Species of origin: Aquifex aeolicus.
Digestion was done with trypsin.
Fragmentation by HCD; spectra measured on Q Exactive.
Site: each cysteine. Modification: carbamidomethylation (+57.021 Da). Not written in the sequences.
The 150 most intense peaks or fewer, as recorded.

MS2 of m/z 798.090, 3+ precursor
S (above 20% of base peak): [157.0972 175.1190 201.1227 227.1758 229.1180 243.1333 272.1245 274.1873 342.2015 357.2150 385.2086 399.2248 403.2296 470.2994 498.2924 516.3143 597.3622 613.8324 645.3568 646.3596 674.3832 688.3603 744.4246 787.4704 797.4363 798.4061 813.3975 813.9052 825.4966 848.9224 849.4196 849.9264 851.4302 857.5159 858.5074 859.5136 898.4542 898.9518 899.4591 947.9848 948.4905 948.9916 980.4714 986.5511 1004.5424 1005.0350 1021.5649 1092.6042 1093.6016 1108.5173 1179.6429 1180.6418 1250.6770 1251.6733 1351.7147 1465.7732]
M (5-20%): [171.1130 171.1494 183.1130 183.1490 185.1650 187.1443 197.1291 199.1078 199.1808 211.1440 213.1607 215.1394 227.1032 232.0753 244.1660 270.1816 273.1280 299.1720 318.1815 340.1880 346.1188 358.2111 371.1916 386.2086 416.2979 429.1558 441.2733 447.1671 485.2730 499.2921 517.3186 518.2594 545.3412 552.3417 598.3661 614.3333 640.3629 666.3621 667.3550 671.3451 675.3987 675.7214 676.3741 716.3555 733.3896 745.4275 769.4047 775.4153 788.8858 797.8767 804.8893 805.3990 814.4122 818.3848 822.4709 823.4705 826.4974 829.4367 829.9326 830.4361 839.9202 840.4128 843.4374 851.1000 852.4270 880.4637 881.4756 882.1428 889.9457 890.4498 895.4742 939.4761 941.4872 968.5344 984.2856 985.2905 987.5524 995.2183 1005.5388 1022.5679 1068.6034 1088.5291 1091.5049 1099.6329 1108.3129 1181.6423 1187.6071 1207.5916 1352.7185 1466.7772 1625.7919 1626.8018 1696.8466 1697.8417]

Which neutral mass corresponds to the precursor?
2391.248 Da [(m/z − 1.00728) × 3].

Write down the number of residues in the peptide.
Residue count: 22.

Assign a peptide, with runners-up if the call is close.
{"GVDLLVVACNTASAYALEELKR": "99%"}

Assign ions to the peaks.
157.0972 b2, 171.1130 internal VA, 175.1190 y1, 185.1650 internal LV-CO, 199.1808 internal LL-CO, 201.1227 internal DL-CO, 213.1607 internal LV, 227.1758 internal LL, 229.1180 internal DL, 232.0753 internal AC, 243.1333 internal LE, 270.1816 internal VVA, 272.1245 b3, 273.1280 b3 isotope, 342.2015 internal DLL, 346.1188 internal ACN, 357.2150 a4, 385.2086 b4, 386.2086 b4 isotope, 416.2979 y3, 441.2733 internal VDLL, 447.1671 internal ACNT, 470.2994 a5, 498.2924 b5, 499.2921 b5 isotope, 545.3412 y4, 597.3622 b6, 598.3661 b6 isotope, 667.3550 y12-H2O 2+, 674.3832 y5, 676.3741 y12 2+, 733.3896 y13 2+, 787.4704 y6, 804.8893 y14-NH3 2+, 813.3975 y14 2+, 813.9052 y14 2+ isotope, 814.4122 y14 2+ 2nd isotope, 839.9202 y15-H2O 2+, 840.4128 y15-NH3 2+, 848.9224 y15 2+, 849.4196 y15 2+ isotope, 849.9264 y15 2+ 2nd isotope, 858.5074 y7, 859.5136 y7 isotope, 889.9457 y16-NH3 2+, 890.4498 y16-NH3 2+ isotope, 898.4542 y16 2+, 898.9518 y16 2+ isotope, 899.4591 y16 2+ 2nd isotope, 939.4761 y17-NH3 2+, 947.9848 y17 2+, 948.4905 y17 2+ isotope, 948.9916 y17 2+ 2nd isotope, 1004.5424 y18 2+, 1021.5649 y8, 1022.5679 y8 isotope, 1092.6042 y9, 1093.6016 y9 isotope, 1179.6429 y10, 1180.6418 y10 isotope, 1181.6423 y10 2nd isotope, 1250.6770 y11, 1251.6733 y11 isotope, 1351.7147 y12, 1352.7185 y12 isotope, 1465.7732 y13, 1466.7772 y13 isotope, 1625.7919 y14, 1626.8018 y14 isotope, 1696.8466 y15, 1697.8417 y15 isotope
Further peaks fit a co-eluting peptide: TLGNVVDPYEVVQEYGLDEVR, charge 3, m/z 798.73; its peaks: 215.1394 b2, 274.1873 y2, 403.2296 y3, 485.2730 b5, 518.2594 y4, 688.3603 y6, 851.4302 y7, 980.4714 y8, 1088.5291 b10, 1207.5916 y10